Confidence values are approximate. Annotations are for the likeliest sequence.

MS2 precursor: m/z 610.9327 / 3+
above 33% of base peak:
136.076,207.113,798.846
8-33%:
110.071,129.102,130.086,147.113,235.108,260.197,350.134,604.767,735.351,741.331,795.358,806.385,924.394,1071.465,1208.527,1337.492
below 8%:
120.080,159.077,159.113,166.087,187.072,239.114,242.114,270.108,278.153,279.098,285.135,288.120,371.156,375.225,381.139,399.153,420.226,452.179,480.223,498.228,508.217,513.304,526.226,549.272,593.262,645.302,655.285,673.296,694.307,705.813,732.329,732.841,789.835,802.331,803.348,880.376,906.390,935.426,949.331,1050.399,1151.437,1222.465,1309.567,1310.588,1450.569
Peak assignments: 147.11 is y1 +K; 260.20 is y2 +I; 375.23 is y3 +D; 593.26 is y5 +CD; 694.31 is y6 +T; 795.36 is y7 +T; 924.39 is y8 +E; 1071.47 is y9 +F; 1208.53 is y10 +H; 604.77 is y10^2+; 1309.57 is y11 +T; 655.29 is y11^2+; 705.81 is y12^2+ +T; 741.33 is y13^2+ +A; 798.85 is y14^2+ +D; 880.38 is y15^2+ +Y; 235.11 is b2 +AY; 350.13 is b3 +D; 129.10 is y1-H2O; 130.09 is y1-NH3; 906.39 is y8-H2O; 732.33 is y13-H2O^2+; 789.84 is y14-H2O^2+; 207.11 is a2; 159.08 is internal DA-CO; 187.07 is internal DA; 239.11 is internal TH; 270.11 is internal DAT-H2O; 279.10 is internal YD; 285.14 is internal HF; 288.12 is internal DAT; 110.07 is immonium H; 120.08 is immonium F; 136.08 is immonium Y
Putative peptide: AYDATTHFETTCDDIK
Match probability: 99%
Other possibilities: none
Elemental formula: C78H115N19O30S; Calculated monoisotopic mass: 1829.7778 Da; Share of listed intensity explained: 78%; Cleavages seen: 14 of 15; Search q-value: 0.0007; From protein: Rab GDP dissociation inhibitor beta (Gdi2, Q61598); Protein's organism: Mus musculus; Neutral mass: 1829.776 Da

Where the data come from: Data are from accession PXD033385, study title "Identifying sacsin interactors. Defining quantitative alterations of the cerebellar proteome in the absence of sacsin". The study covers Homo sapiens and Mus musculus. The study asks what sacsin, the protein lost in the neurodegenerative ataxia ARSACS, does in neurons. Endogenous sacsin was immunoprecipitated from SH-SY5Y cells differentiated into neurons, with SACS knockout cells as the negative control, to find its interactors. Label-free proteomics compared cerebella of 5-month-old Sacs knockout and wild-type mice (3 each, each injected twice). Experimental condition: strain: C57BL/6; material: cerebellum; genotype: wild type; extract: whole tissue lysate (8 M urea); method: Orbitrap Exploris 480. The peptides result from digestion with trypsin. The data were collected using HCD fragmentation.